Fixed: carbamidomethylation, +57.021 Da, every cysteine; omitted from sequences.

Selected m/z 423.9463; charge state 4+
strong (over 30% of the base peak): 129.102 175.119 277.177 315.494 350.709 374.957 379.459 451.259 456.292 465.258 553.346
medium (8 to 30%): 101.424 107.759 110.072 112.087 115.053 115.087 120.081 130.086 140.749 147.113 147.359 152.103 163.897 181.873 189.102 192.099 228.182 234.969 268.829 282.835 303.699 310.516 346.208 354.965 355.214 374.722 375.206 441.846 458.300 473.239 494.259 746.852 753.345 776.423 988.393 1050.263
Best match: not identified
Neutral mass: 1691.756 Da

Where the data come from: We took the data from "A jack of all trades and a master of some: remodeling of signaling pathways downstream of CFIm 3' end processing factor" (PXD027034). The analysed material came from Homo sapiens. The sample: material: cultured cells (cell line). Run on Q Exactive HF.